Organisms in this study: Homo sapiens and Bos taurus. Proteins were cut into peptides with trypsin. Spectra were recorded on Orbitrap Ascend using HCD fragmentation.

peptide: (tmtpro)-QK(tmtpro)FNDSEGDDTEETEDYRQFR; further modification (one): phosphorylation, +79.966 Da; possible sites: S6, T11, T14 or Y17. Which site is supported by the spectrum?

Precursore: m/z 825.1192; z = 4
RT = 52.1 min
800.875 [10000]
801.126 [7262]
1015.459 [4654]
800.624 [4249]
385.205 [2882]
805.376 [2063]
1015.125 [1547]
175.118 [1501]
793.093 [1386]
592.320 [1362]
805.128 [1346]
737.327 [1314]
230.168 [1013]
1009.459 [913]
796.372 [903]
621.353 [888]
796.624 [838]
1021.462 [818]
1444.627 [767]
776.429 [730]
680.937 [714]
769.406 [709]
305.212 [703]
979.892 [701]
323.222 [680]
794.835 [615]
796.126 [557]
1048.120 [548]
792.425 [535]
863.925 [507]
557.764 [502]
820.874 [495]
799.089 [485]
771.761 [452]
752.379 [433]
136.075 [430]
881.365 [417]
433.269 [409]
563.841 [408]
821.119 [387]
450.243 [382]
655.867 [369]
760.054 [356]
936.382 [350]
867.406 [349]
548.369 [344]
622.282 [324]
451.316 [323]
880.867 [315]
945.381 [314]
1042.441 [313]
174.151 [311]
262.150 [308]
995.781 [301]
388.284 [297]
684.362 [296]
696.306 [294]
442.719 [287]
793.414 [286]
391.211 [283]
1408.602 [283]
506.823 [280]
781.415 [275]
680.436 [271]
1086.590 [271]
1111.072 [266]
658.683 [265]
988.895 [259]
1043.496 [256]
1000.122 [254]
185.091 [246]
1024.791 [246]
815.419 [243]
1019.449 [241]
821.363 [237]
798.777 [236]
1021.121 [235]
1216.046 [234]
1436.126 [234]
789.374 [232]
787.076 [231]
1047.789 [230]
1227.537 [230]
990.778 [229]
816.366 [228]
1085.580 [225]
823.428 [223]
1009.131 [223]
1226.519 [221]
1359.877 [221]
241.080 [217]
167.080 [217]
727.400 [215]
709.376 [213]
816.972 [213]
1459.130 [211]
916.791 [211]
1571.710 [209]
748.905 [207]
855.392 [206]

Ion(s) y11^2+ at 737.327, y12^2+ at 794.835 and y14^2+ at 880.867: match for S6, no match for T11. The modification must be on S6, not on T14, to fit y8^2+ at 557.764, y11^2+ at 737.327 and y12^2+ at 794.835. Looking at y5^2+ at 385.205, y11^2+ at 737.327 and y5 at 769.406, the match is with S6, not with Y17. (tmtpro)-QK(tmtpro)FNDS(ph)EGDDTEETEDYRQFR, modified at S6.

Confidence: 0.99
Peak labels: 136.075 (imm(Y)), 175.118 (y1), 305.212 (cleaved tag), 385.205 (y5^2+), 433.269 (b1), 442.719 (y6^2+), 450.243 (y3), 506.823 (b3^2+), 557.764 (y8^2+), 563.841 (b4^2+), 621.353 (b5^2+), 622.282 (y9^2+), 655.867 (b6-H3PO4^2+), 737.327 (y11^2+), 748.905 (b8-H3PO4^2+), 752.379 (y5-NH3), 769.406 (y5), 789.374 (b8-NH3^2+), 794.835 (y12^2+), 800.624 (prec-H3PO4^4+), 800.875 (prec-H3PO4^4+ 13C), 801.126 (prec-H3PO4^4+ 13C2), 855.392 (b9^2+), 863.925 (b10-H3PO4^2+), 867.406 (y6-NH3), 880.867 (y14^2+), 881.365 (y14^2+ 13C), 936.382 (y15-H2O^2+), 945.381 (y15^2+), 979.892 (y16-H3PO4^2+), 1019.449 (b12-NH3^2+), 1043.496 (b13-H3PO4^2+), 1216.046 (b16-H3PO4^2+), 1226.519 (y9-NH3)